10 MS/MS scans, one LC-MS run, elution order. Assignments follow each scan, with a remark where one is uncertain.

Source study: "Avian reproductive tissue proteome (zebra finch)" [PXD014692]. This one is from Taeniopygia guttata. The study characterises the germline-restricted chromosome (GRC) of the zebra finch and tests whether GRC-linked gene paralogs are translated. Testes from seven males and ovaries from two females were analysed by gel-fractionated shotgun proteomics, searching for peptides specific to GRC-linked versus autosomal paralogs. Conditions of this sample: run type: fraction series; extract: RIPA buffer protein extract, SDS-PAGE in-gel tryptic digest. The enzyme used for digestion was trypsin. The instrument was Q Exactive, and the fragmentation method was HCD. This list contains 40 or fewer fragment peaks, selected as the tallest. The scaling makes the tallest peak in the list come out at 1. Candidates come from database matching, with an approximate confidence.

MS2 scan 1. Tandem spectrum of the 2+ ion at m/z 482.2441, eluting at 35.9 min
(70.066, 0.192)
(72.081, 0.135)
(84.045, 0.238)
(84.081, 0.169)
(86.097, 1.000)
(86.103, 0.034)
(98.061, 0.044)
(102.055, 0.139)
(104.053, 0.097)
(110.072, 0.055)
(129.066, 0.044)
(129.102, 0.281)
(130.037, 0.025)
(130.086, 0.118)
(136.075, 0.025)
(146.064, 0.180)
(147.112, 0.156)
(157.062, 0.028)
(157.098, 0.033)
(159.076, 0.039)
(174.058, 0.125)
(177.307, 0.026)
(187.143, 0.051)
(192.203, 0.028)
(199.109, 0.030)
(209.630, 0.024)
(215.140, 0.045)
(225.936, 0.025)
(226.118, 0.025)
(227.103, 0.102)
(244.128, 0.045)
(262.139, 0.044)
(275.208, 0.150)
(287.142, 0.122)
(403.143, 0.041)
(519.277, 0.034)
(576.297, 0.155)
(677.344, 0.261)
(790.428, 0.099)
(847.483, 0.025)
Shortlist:
1. [Acetyl]-MLTGEDKK (secure)
PTMs: acetylation on the N-terminus
Fragment annotation:
m/z 86.10: imm. L/I
m/z 129.10: y1-18
m/z 677.34: y6
m/z 84.05: imm. E-18
m/z 146.06: a1
m/z 84.08: imm. K-17
m/z 147.11: y1
m/z 576.30: y5
m/z 275.21: y2
m/z 102.06: imm. E
m/z 174.06: b1
m/z 287.14: b2
m/z 130.09: y1-17
m/z 790.43: y7
m/z 104.05: imm. M
m/z 187.14: int LT-28
m/z 244.13: int DK
m/z 215.14: int LT
m/z 403.14: int TGED
m/z 159.08: int TG
m/z 519.28: y4

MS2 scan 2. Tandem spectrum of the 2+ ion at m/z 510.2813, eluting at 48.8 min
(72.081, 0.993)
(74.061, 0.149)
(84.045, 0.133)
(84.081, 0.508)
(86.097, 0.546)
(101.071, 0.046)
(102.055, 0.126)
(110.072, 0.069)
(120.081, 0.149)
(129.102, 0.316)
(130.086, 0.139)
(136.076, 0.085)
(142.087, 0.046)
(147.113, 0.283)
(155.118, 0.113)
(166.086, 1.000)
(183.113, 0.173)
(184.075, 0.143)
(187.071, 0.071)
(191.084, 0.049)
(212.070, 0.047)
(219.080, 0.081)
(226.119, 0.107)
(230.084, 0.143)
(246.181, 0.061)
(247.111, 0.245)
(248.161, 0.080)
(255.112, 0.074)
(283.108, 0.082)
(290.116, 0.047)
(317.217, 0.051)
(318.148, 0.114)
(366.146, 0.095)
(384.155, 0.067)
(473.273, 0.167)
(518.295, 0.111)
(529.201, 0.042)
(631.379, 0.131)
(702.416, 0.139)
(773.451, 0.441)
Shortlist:
1. VM[Oxidation]AALSNAVK (secure)
PTMs: oxidation on M2
Fragment annotation:
m/z 72.08: imm. V
m/z 86.10: imm. L/I
m/z 84.08: imm. K-17
m/z 773.45: y8
m/z 129.10: y1-18
m/z 147.11: y1
m/z 247.11: b2
m/z 183.11: b2-64
m/z 702.42: y7
m/z 130.09: y1-17
m/z 631.38: y6
m/z 318.15: b3
m/z 518.30: y5
m/z 219.08: int M[Oxidation]A
m/z 246.18: y2
m/z 317.22: y3
m/z 191.08: int M[Oxidation]A-28
m/z 290.12: int M[Oxidation]AA

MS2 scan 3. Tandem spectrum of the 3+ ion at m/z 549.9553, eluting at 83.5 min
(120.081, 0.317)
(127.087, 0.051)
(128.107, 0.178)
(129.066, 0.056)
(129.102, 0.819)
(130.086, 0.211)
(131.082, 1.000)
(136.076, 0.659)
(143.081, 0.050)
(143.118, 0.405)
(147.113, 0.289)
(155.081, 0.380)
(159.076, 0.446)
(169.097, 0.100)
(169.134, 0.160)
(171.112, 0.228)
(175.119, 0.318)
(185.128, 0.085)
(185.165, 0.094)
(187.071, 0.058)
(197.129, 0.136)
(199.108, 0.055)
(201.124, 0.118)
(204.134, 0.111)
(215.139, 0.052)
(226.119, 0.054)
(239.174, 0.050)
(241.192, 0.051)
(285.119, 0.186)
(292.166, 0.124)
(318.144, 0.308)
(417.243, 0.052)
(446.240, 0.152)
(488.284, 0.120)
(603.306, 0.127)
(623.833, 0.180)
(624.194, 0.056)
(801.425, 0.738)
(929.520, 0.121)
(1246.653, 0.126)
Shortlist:
1. SASGVPGYKPTLWER (probable)
PTMs: none
Fragment annotation:
m/z 131.08: a2
m/z 801.43: y6
m/z 136.08: imm. Y
m/z 159.08: b2
m/z 155.08: int PG
m/z 175.12: y1
m/z 318.14: int PGY
m/z 171.11: int PT-28
m/z 285.12: b4-18
m/z 623.83: y10^2
m/z 169.13: int VP-28
m/z 446.24: int PGYK
m/z 197.13: int VP
m/z 1246.65: y10
m/z 292.17: int YK
m/z 929.52: y7
m/z 199.11: int PT
m/z 215.14: int TL
m/z 127.09: int PG-28

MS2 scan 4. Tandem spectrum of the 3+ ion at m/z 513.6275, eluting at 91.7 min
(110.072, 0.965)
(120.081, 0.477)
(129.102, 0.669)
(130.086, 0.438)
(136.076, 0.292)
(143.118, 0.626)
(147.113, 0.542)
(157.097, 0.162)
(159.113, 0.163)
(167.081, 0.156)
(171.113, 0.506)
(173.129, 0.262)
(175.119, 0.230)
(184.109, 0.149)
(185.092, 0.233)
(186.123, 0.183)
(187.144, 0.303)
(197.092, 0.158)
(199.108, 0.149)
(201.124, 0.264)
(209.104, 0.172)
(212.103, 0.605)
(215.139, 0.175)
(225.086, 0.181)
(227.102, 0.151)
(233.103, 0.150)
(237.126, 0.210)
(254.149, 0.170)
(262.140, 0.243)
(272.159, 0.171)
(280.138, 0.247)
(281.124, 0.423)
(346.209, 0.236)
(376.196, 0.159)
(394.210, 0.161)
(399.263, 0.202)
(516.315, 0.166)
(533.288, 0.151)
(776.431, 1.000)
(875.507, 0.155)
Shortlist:
1. LGTIAAHVPYGIAQK (secure)
PTMs: none
Fragment annotation:
m/z 776.43: y7
m/z 110.07: imm. H
m/z 129.10: y1-18
m/z 143.12: a2
m/z 147.11: y1
m/z 171.11: b2
m/z 130.09: y1-17
m/z 187.14: int TI-28
m/z 136.08: imm. Y
m/z 346.21: y3
m/z 215.14: int TI
m/z 209.10: int AH
m/z 272.16: b3
m/z 254.15: b3-18
m/z 516.32: y5
m/z 875.51: y8

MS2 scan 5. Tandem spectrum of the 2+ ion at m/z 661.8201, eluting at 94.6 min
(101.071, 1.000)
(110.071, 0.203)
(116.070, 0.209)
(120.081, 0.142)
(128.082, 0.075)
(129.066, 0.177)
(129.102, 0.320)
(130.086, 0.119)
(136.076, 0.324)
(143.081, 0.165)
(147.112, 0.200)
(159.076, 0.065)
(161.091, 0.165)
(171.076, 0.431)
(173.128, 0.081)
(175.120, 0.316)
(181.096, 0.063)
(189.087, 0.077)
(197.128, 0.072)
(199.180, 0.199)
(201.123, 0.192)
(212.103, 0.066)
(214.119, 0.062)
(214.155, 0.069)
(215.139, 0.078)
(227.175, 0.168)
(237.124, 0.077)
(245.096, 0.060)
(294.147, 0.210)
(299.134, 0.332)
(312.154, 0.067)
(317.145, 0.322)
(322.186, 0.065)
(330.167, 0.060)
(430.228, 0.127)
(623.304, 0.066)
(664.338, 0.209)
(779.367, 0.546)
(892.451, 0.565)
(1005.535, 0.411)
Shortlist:
1. M[Oxidation]PDQLVTLDM[Oxidation]K (probable)
PTMs: oxidation on M1 and oxidation on M10
Fragment annotation:
m/z 101.07: imm. Q
m/z 129.10: y1-18
m/z 294.15: y2
m/z 147.11: y1
m/z 130.09: y1-17
m/z 312.15: y5^2
m/z 623.30: y5
m/z 181.10: b2-64
m/z 245.10: b2
Further peaks fit a co-eluting peptide: STQLIDNEVFR (2+), giving y1 175.12, b2 189.09, b3 317.15, y2 322.19, b4 430.23, y5 664.34, y6 779.37, y7 892.45, y8 1005.54

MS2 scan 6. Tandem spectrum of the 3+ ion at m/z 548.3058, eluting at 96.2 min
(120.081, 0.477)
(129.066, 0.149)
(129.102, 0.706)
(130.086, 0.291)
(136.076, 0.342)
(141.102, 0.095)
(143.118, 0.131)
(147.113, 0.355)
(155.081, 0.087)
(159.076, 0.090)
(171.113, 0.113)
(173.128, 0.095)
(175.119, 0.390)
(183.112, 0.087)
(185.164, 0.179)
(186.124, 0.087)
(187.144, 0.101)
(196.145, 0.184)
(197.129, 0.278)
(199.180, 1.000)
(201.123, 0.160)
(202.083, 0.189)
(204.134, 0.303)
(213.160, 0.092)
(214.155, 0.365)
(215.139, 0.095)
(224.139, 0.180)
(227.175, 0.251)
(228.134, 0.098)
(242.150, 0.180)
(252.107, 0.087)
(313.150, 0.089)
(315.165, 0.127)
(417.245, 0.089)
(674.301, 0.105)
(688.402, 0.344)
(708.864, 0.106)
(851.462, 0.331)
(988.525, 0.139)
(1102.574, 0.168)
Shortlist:
1. LINSINHYGLTIER (probable)
PTMs: none
Fragment annotation:
m/z 199.18: a2
m/z 175.12: y1
m/z 688.40: y6
m/z 136.08: imm. Y
m/z 851.46: y7
m/z 227.18: b2
m/z 1102.57: y9
m/z 988.53: y8
m/z 315.17: int INS
m/z 708.86: y12^2
m/z 417.25: y3

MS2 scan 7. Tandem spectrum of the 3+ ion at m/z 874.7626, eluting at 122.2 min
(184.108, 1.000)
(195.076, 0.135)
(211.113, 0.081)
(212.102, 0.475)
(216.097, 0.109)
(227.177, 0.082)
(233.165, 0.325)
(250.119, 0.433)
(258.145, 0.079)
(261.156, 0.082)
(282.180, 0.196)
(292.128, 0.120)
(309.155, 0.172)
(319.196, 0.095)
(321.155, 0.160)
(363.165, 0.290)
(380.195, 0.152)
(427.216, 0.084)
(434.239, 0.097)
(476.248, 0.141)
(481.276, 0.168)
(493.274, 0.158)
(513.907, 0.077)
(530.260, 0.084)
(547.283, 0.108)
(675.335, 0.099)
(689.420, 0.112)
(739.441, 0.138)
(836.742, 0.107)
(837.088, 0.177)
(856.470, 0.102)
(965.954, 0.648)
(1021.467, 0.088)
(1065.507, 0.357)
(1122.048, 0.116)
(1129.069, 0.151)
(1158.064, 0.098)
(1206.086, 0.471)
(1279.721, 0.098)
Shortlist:
1. NPPALAQPDFSSDEEREPTPLGVR (probable)
PTMs: none
Fragment annotation:
m/z 184.11: a2
m/z 965.95: y17^2
m/z 212.10: b2
m/z 1206.09: y22^2
m/z 1065.51: y19^2
m/z 363.17: b4-17
m/z 282.18: int PAL
m/z 309.16: b3
m/z 481.28: int PALAQ
m/z 493.27: b5
m/z 380.20: b4
m/z 476.25: b5-17
m/z 739.44: y7
m/z 195.08: b2-17
m/z 292.13: b3-17
m/z 1122.05: y20^2
m/z 547.28: b6-17
m/z 836.74: y23^3
m/z 675.34: b7-17
m/z 1021.47: y18-17^2

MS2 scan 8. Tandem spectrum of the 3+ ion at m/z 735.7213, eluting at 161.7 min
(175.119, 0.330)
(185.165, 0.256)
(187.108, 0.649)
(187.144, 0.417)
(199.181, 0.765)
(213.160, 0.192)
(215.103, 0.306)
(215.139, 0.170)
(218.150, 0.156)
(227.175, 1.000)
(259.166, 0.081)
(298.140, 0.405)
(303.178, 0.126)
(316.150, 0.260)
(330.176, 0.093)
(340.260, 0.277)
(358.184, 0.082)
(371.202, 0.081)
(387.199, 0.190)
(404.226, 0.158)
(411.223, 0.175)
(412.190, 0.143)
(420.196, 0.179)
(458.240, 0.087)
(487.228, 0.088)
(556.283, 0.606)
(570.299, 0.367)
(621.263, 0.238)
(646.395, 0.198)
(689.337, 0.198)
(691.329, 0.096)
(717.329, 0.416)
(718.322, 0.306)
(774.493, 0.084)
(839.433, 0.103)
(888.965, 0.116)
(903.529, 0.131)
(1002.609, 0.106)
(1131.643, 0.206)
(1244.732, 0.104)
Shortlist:
1. DVTIVDC[Carbamidomethyl]GTIEVEKPFAIAK (secure)
PTMs: carbamidomethylation on C7
Fragment annotation:
m/z 187.11: a2
m/z 298.14: b3-18
m/z 215.10: b2
m/z 316.15: b3
m/z 1131.64: y10
m/z 646.40: y6
m/z 411.22: b4-18
m/z 218.15: y2
m/z 903.53: y8
m/z 888.97: y16^2
m/z 1002.61: y9
m/z 1244.73: y11
m/z 839.43: y15^2
m/z 774.49: y7

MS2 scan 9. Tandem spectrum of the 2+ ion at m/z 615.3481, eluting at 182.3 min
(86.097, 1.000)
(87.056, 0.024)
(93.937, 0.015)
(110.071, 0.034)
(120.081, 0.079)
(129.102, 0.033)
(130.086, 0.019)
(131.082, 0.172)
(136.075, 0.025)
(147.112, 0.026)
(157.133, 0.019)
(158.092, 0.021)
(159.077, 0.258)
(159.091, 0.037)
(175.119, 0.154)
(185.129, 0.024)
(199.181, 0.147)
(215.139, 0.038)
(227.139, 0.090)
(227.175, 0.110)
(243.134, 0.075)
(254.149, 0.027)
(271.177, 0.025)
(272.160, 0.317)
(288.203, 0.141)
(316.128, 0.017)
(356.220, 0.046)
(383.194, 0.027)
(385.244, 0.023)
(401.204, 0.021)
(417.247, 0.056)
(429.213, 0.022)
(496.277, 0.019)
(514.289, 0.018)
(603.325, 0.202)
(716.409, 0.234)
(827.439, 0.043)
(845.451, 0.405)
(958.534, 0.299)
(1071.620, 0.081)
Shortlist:
1. SALLELWELR (secure)
PTMs: none
Fragment annotation:
m/z 86.10: imm. L/I
m/z 845.45: y6
m/z 272.16: b3
m/z 958.53: y7
m/z 159.08: b2
m/z 716.41: y5
m/z 603.33: y4
m/z 131.08: a2
m/z 175.12: y1
m/z 199.18: int LL-28
m/z 288.20: y2
m/z 227.18: int LL
m/z 1071.62: y8
m/z 243.13: int LE
m/z 417.25: y3
m/z 356.22: int LLE
m/z 827.44: y6-18
m/z 215.14: int LE-28
m/z 159.09: imm. W
m/z 254.15: b3-18
m/z 271.18: y2-17
m/z 185.13: int AL
m/z 385.24: b4
m/z 429.21: int ELW
m/z 158.09: y1-17
m/z 157.13: int AL-28
m/z 496.28: b5-18
m/z 514.29: b5
m/z 316.13: int WE

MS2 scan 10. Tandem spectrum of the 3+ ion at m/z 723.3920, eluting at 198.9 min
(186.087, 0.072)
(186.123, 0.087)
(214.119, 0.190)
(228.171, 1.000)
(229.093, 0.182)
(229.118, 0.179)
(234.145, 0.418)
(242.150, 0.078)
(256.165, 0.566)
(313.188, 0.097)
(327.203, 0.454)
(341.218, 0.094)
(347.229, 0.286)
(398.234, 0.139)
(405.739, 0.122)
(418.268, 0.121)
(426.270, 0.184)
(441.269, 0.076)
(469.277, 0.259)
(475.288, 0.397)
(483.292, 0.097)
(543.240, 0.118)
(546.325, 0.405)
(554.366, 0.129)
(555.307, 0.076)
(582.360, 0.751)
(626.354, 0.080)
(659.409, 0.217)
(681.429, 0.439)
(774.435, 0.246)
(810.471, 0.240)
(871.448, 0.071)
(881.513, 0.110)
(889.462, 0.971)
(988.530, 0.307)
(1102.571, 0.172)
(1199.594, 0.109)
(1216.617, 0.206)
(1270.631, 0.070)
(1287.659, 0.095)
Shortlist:
1. LNIAADLVQASTPLEIPQM[Oxidation]K (uncertain)
Fragment annotation:
m/z 810.47: b8
m/z 483.29: b5
m/z 341.22: b3